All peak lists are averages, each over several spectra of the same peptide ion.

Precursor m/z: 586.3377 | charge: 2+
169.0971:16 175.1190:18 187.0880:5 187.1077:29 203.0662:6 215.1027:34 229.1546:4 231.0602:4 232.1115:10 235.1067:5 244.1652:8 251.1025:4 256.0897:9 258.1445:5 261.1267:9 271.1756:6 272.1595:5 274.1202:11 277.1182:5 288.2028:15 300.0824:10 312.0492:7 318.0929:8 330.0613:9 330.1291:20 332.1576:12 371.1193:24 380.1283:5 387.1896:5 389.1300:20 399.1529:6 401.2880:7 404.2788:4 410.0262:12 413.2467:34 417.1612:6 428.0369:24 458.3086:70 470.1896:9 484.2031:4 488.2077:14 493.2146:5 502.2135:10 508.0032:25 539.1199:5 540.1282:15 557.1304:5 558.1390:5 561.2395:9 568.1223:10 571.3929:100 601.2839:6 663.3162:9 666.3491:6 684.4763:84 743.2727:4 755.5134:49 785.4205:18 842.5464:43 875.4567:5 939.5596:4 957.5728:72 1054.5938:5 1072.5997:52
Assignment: VDDSAIIGIIR - 99%
Calculated mass: 1170.6608 Da
Explained intensity: 65%
Protein: Lon protease (lon, P0A9M0)
Residues: 523-533
Species: Escherichia coli
Order taken from the database: none
Annotation: 175.1190 is y1, 187.1077 is a2, 203.0662 is int DS, 215.1027 is b2, 231.0602 is int DD, 271.1756 is y2-NH3, 272.1595 is int SAI, 288.2028 is y2, 300.0824 is int DDS-H2O, 318.0929 is int DDS, 330.1291 is b3, 387.1896 is int DSAI, 389.1300 is int DDSA, 399.1529 is b4-H2O, 401.2880 is y3, 417.1612 is b4, 458.3086 is y4, 470.1896 is b5-H2O, 571.3929 is y5, 601.2839 is b6, 684.4763 is y6, 755.5134 is y7, 842.5464 is y8, 939.5596 is y9-H2O, 957.5728 is y9, 1054.5938 is y10-H2O, 1072.5997 is y10

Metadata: Sample organism: Escherichia coli. Peptides were fragmented with HCD.